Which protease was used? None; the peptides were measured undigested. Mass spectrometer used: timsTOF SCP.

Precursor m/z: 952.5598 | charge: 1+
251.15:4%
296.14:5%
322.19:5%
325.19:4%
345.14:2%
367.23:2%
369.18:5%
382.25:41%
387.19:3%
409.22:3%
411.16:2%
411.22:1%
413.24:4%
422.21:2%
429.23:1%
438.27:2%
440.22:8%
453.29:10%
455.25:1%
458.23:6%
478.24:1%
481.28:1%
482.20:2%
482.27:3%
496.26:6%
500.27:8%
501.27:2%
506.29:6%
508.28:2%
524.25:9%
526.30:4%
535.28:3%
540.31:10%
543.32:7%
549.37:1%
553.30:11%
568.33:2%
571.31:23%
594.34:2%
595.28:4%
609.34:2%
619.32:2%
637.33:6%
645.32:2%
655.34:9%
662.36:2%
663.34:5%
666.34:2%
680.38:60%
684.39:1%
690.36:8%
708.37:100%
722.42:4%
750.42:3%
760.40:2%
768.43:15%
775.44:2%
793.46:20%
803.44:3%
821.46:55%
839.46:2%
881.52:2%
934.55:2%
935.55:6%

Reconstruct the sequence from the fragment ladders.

The precursor's neutral mass is 951.553 Da, given m/z 952.5598 and charge 1+.

The y series goes from the C-terminus, and its starting value is water plus a proton (19.018):
y ion 382.25: +363.23 = a gap (residues unknown)
y ion 453.29: +71.04 = A
y ion 540.31: +87.02 = S
y ion 655.34: +115.03 = D
y ion 768.43: +113.09 = L/I
y ion 881.52: +113.09 = L/I
Step from the final y ion to the whole peptide (MH+): 71.04 = A

b ions: N-terminus first, starting mass one proton (1.007):
b ion 413.24: +412.23 = a gap (residues unknown)
b ion 500.27: +87.03 = S
b ion 571.31: +71.04 = A
b ion 708.37: +137.06 = H
b ion 821.46: +113.09 = L/I
Step from the final b ion to the whole peptide (MH+ - H2O): 113.09 = L/I

The assignment is ALLDSAHLL, and calculation gives its mass as 951.539 Da. The mass differences alone cannot distinguish L from I.

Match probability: 99%
Annotation:
mz,ion
382.25,y3
453.29,y4
540.31,y5
655.34,y6
768.43,y7
881.52,y8
413.24,b4
500.27,b5
571.31,b6
708.37,b7
821.46,b8
750.42,y7-H2O
482.27,b5-H2O
553.30,b6-H2O
690.36,b7-H2O
803.44,b8-H2O
543.32,a6
680.38,a7
793.46,a8
934.55,prec-H2O
251.15,internal HL
296.14,internal SAH
322.19,internal AHL
387.19,internal LDSA
409.22,internal SAHL
411.16,internal DSAH
501.27,b5 isotope